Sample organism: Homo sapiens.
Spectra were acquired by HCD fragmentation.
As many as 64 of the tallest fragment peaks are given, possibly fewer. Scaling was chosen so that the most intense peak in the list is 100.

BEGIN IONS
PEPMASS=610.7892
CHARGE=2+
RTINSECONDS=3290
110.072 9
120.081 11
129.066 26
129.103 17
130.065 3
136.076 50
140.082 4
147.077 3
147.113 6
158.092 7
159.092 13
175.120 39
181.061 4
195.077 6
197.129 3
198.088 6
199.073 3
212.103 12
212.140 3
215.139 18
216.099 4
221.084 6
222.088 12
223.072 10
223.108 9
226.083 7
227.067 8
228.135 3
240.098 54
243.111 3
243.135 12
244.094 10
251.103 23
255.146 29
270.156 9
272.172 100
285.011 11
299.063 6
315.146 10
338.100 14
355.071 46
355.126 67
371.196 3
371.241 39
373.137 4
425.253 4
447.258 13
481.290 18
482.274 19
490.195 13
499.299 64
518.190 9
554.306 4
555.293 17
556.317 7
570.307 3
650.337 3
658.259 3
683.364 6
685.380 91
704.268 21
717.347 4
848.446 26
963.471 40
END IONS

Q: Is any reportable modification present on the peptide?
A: No, none.

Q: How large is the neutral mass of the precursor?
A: Using (m/z − 1.00728) × 2, the mass is 1219.564 Da.

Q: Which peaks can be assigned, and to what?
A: 175.120 is y1 +R, 272.172 is y2 +P, 371.241 is y3 +V, 499.299 is y4 +Q, 685.380 is y5 +W, 848.446 is y6 +Y, 963.471 is y7 +D, 373.137 is b3 +EQD, 158.092 is y1-NH3, 255.146 is y2-NH3, 481.290 is y4-H2O, 482.274 is y4-NH3, 240.098 is b2-H2O, 355.126 is b3-H2O, 518.190 is b4-H2O, 704.268 is b5-H2O, 197.129 is int VP, 216.099 is int QD-CO, 228.135 is int QV, 244.094 is int QD, 315.146 is int WQ, 136.076 is Imm-Y, 159.092 is Imm-W

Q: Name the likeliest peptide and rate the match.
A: EQDYWQVPR
Match probability: 0.99

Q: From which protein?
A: Guanylate-binding protein 6 (GBP6, Q6ZN66), residues 443 to 451.

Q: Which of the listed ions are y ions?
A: y1, y2, y3, y4, y5, y6 and y7.

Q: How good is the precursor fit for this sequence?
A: Calculation gives m/z 610.7884, hence an error of +1.4 ppm.